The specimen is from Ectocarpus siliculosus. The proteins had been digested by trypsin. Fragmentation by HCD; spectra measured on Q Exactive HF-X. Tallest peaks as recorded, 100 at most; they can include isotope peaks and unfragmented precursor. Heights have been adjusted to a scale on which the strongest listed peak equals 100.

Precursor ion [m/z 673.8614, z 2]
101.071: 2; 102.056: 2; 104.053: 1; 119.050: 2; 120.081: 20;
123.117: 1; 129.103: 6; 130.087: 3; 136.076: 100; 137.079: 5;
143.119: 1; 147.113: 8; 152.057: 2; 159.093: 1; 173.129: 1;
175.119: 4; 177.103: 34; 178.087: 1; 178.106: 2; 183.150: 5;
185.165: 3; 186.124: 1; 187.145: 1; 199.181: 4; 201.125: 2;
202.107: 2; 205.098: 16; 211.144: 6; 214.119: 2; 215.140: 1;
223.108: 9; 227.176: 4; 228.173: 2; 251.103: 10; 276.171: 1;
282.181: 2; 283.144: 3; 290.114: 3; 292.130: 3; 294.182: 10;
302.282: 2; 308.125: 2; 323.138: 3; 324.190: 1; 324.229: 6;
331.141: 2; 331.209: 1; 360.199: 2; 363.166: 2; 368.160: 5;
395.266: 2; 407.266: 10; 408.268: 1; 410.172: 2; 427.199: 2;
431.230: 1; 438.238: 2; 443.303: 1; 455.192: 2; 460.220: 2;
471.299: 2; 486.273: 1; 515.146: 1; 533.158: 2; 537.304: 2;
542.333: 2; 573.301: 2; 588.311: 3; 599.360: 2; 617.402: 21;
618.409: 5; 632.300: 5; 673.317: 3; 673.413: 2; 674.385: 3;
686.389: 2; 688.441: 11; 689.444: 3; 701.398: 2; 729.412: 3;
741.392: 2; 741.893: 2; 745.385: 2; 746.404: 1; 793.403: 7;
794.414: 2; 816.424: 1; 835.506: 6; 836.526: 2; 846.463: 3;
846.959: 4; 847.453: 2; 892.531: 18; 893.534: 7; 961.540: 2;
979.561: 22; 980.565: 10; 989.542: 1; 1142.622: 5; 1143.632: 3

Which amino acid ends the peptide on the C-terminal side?
K, that is, lysine.

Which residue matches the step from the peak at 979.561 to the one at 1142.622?
The gap amounts to 163.061; the matching residue is tyrosine (Y) at residue mass 163.063.

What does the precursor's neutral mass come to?
1345.708 Da, calculated as (m/z − 1.00728) × 2.

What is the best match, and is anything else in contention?
GFYSGFAPILFK
Confidence in the match: 0.99

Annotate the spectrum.
120.081 imm. F, 129.103 y1-H2O, 130.087 y1-NH3, 136.076 imm. Y, 137.079 imm. Y 13C, 147.113 y1, 177.103 a2, 178.106 a2 13C, 183.150 int. PI-CO, 199.181 int. IL-CO, 205.098 b2, 211.144 int. PI, 223.108 int. YS-CO, 227.176 int. IL, 251.103 int. YS, 276.171 y2-H2O, 282.181 int. API, 290.114 int. YSG-H2O, 292.130 int. SGF, 294.182 y2, 308.125 int. YSG, 324.229 int. PIL, 363.166 int. SGFA, 368.160 b3, 395.266 int. APIL, 407.266 y3, 408.268 y3 13C, 427.199 a4, 455.192 b4, 471.299 int. PILF, 617.402 y5, 618.409 y5 13C, 688.441 y6, 689.444 y6 13C, 835.506 y7, 892.531 y8, 893.534 y8 13C, 979.561 y9, 980.565 y9 13C, 1142.622 y10, 1143.632 y10 13C